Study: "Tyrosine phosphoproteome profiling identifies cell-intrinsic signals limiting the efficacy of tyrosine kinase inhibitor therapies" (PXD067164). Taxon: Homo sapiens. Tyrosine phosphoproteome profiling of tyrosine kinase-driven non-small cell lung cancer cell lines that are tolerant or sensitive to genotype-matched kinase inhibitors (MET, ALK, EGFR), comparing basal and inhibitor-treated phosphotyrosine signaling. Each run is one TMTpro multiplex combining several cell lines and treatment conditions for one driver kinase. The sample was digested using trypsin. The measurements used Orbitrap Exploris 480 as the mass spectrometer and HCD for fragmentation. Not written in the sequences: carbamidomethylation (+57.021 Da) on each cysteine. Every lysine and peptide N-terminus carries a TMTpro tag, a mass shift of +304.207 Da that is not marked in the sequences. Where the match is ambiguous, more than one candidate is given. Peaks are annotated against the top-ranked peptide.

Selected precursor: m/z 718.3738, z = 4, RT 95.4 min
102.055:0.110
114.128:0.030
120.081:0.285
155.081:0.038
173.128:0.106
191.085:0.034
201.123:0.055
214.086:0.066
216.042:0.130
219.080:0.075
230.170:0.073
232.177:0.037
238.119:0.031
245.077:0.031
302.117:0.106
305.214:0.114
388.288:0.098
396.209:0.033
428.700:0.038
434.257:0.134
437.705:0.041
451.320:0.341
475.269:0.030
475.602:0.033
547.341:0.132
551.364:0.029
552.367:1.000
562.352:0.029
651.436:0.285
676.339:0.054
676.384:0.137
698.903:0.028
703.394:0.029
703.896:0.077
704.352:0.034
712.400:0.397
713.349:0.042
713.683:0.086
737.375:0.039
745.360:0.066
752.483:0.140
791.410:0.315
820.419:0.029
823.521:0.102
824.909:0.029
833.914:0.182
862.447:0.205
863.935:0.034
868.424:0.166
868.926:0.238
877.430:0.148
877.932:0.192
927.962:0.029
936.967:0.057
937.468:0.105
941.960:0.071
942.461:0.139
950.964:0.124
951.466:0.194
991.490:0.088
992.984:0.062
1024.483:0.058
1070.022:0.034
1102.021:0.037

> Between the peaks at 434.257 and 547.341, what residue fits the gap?
That is a gap of 113.084, so it matches leucine or isoleucine (L/I) (residue mass 113.084).

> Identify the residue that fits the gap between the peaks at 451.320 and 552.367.
Difference 101.047, in line with threonine (T) (residue mass 101.048).

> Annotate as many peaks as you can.
- 552.367: y2
- 712.400: b7^2+
- 451.320: y1
- 791.410: b4
- 120.081: imm F
- 651.436: y3
- 868.926: b9-18^2+ isotope
- 862.447: b5
- 951.466: b10^2+ isotope
- 877.932: b9^2+ isotope
- 833.914: b8^2+
- 868.424: b9-18^2+
- 877.430: b9^2+
- 752.483: y4
- 942.461: b10-18^2+ isotope
- 676.384: b3
- 434.257: b1
- 547.341: b2
- 216.042: imm Y(ph)
- 950.964: b10^2+
- 305.214: intact tag
- 102.055: imm E
- 173.128: internal TV-28
- 823.521: y5
- 991.490: b6
- 219.080: internal M[+15.9949]A
- 941.960: b10-18^2+
- 1024.483: b11^2+
- 201.123: internal TV
- 676.339: internal KY[+79.9663]
- 1102.021: b13-17^2+
- 191.085: internal M[+15.9949]A-28
- 245.077: internal ED
- 562.352: internal EK
- 824.909: b8-18^2+
- 703.394: b7-18^2+

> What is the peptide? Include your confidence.
EIEDAEKY[+79.9663]SFM[+15.9949]ATVTK
Confidence: 0.99
Next best: none

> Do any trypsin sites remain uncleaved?
Uncut after K7; total 1.